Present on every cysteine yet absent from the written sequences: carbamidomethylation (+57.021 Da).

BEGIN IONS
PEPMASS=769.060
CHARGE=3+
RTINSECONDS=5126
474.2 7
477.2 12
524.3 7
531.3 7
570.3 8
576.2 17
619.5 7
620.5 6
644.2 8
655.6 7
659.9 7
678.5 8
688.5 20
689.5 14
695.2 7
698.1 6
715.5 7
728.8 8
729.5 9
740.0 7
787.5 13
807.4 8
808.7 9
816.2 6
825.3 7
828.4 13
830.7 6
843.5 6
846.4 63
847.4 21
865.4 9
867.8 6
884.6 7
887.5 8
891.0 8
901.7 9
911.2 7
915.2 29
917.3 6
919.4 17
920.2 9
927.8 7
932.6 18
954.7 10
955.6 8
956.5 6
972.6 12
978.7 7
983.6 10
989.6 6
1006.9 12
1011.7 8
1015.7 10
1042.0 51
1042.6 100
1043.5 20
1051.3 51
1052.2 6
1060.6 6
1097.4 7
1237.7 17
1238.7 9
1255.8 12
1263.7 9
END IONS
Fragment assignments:
477.2,y(4)
576.2,y(5)
932.6,y(8)
1263.7,y(11)
846.4,b(8)
1042.6,b(10)
865.4,b(16)^2+
915.2,b(17)^2+
1015.7,b(19)^2+
1051.3,b(20)^2+
828.4,b(8)-H2O
678.5,b(13)-H2O^2+
1042.0,b(20)-H2O^2+
729.5,b(7)-H2O or y(7)-NH3
847.4,b(8) isotope
1043.5,b(10) isotope
Top hit: EVVQGSFVPVPSFWGLVNSAW, probability 0.90
Elemental formula: C111H157N25O29; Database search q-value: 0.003; Order not fixed by the main ion series: E1-V8, P9-V10, P11-F13, W14-L16, N18-S19

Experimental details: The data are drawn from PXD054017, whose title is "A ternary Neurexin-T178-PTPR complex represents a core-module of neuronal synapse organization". Species in the dataset: Mus musculus and Rattus norvegicus. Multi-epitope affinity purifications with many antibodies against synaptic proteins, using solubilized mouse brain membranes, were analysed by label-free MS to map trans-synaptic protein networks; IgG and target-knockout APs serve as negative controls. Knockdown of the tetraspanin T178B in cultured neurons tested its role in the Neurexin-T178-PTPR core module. Sample details: material: brain membrane fraction; treatment: affinity purification with anti-NRX1-3; method: Orbitrap Elite, CID top10. The sample was digested using trypsin. Precursors were fragmented using CID. Expect fragment mass errors of up to 0.5 m/z.